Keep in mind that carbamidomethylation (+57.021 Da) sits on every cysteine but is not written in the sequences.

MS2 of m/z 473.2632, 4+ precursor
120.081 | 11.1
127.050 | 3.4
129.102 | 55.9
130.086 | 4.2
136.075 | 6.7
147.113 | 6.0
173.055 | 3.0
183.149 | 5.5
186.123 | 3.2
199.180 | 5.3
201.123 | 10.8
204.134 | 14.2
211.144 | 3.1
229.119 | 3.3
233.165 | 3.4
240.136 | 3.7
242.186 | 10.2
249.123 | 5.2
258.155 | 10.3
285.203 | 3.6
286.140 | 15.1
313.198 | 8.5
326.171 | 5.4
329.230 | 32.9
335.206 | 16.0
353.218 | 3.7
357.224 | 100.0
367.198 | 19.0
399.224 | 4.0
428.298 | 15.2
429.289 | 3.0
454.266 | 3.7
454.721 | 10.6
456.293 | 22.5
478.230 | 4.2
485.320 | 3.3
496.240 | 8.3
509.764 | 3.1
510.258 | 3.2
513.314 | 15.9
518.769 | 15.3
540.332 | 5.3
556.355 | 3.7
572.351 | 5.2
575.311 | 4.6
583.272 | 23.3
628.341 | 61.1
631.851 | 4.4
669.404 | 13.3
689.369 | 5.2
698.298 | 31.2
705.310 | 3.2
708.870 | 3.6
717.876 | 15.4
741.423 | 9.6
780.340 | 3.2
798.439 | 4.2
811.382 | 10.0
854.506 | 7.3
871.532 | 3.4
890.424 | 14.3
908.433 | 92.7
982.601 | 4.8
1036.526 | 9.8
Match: RTVVGDLLKPLN(deam)SEYGK (firm)
Modified residues: deamidation on N12 | Elemental formula: C84H140N22O27 | Backbone bonds with an ion: 15 of 16 | Protein match: Photosystem II reaction center protein H (psbH, D5MAL9) | Residues: 16-32 | Protein's organism: Pisum sativum | Precursor neutral mass: 1889.024 Da
What each peak is: 147.113 (y1 +K), 204.134 (y2 +G), 367.198 (y3 +Y), 496.240 (y4 +E), 583.272 (y5 +S), 698.298 (y6 +N(deam)), 811.382 (y7 +L), 908.433 (y8 +P), 454.721 (y8^2), 1036.526 (y9 +K), 518.769 (y9^2), 575.311 (y10^2 +L), 631.851 (y11^2 +L), 689.369 (y12^2 +D), 717.876 (y13^2 +G), 258.155 (b2 +RT), 357.224 (b3 +V), 456.293 (b4 +V), 513.314 (b5 +G), 628.341 (b6 +D), 741.423 (b7 +L), 854.506 (b8 +L), 982.601 (b9 +K), 540.332 (b10^2 +P), 129.102 (y1-H2O), 130.086 (y1-NH3), 186.123 (y2-H2O), 478.230 (y4-H2O), 890.424 (y8-H2O), 509.764 (y9-H2O^2), 510.258 (y9-NH3^2), 708.870 (y13-H2O^2), 329.230 (a3), 428.298 (a4), 485.320 (a5), 173.055 (int(GD)), 183.149 (int(PL-CO)), 201.123 (int(TV)), 211.144 (int(PL)), 229.119 (int(DL)), 242.186 (int(LK)), 286.140 (int(GDL)), 326.171 (int(PLN(deam))), 399.224 (int(GDLL)), 454.266 (int(KPLN(deam))), 705.310 (int(PLN(deam)SEY)), 136.075 (imm. Y)

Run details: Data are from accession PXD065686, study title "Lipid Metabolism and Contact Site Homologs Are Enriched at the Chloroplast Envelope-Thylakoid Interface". The sample analysed here came from Lathyrus oleraceus. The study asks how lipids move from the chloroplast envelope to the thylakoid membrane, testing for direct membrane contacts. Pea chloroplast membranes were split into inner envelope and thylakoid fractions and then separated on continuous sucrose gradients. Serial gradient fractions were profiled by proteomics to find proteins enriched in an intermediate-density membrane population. The digestion used trypsin. The mass spectrometer used for acquisition was Orbitrap Eclipse.